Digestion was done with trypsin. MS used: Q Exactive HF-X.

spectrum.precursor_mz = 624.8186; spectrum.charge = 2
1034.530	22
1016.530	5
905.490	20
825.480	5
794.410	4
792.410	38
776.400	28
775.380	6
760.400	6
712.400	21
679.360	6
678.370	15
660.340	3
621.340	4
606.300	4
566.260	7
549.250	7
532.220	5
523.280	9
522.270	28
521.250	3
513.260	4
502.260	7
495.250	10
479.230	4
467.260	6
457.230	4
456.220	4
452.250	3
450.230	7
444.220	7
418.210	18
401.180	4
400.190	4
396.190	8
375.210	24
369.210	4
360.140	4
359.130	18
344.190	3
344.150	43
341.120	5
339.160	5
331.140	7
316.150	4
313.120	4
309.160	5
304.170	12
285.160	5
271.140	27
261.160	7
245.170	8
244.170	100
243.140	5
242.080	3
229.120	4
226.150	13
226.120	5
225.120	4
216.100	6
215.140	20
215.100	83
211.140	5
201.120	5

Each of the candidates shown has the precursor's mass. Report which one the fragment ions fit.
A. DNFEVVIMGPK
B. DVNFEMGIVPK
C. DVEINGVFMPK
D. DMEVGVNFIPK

Candidate C: DVEINGVFMPK. Count of matched b and y ions: 1 for A, 3 for B, 11 for C and 1 for D.

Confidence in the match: 99%
Peak identities:
y2 244.170
y3 375.210
y4 522.270
y5 621.340
y6 678.370
y7 792.410
y8 905.490
y9 1034.530
b2 215.100
b3 344.150
b4 457.230
y7-NH3 775.380
y9-H2O 1016.530
a3 316.150
internal VE 229.120
internal NGV 271.140
internal NGVF 418.210